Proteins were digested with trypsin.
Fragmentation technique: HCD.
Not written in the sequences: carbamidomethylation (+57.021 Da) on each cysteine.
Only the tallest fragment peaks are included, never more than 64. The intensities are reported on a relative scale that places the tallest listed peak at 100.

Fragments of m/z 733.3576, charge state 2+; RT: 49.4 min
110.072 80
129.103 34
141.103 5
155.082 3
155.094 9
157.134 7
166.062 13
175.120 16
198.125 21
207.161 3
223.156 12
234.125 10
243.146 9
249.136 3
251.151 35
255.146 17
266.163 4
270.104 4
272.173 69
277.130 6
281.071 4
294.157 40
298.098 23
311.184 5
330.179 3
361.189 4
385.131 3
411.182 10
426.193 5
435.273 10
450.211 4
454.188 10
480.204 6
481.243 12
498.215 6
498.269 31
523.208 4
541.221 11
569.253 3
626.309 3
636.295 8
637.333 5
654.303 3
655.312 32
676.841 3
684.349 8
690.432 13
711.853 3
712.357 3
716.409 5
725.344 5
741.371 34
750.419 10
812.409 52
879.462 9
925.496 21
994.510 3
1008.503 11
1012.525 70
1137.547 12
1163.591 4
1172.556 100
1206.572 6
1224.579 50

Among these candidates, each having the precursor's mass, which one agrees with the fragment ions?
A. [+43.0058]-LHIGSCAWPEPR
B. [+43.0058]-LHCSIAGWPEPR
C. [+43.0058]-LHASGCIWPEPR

B: [+43.0058]-LHCSIAGWPEPR.

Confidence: secure
Ion assignments:
110.072 immonium H
129.103 a1
175.120 y1
255.146 y2-17
266.163 a2
270.104 int. HC-28
272.173 y2
294.157 b2
298.098 int. HC
385.131 int. HCS
426.193 a3
454.188 b3
481.243 y4-17
498.215 int. HCSI
498.269 y4
523.208 b4-18
541.221 b4
626.309 a5
636.295 b5-18
654.303 b5
655.312 y11^2+
684.349 y5
725.344 b6
741.371 y6
812.409 y7
925.496 y8
994.510 y9-18
1012.525 y9
1172.556 y10